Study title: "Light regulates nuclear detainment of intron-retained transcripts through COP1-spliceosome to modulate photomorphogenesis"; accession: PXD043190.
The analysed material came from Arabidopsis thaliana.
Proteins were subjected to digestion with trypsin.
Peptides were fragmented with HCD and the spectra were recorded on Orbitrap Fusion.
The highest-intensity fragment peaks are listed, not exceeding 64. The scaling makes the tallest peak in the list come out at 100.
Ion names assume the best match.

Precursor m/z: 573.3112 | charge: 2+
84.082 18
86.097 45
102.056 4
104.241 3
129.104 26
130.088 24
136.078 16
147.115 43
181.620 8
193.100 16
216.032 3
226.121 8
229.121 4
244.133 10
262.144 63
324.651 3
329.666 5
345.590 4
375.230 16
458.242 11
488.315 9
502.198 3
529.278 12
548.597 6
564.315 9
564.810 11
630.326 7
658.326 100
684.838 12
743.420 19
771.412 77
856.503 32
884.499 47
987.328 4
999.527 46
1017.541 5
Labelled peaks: 147.12 y1+, 262.14 y2+, 375.23 y3+, 488.32 y4+, 458.24 b4+, 529.28 b5+, 658.33 b6+, 329.67 b6++, 771.41 b7+, 884.50 b8+, 999.53 b9+, 129.10 y1-H2O+, 130.09 y1-NH3+, 244.13 y2-H2O+, 630.33 a6+, 743.42 a7+, 856.50 a8+, 564.32 precursor-H2O++, 564.81 precursor-NH3++, 229.12 internal LD, 84.08 imm(K-NH3), 86.10 imm(L/I), 102.06 imm(E)
Proposed peptide: RATEAEILDK 0.99
Mods: none
Calculated monoisotopic mass: 1144.6088 Da
Precursor error: -0.8 ppm
Matched intensity: 87%
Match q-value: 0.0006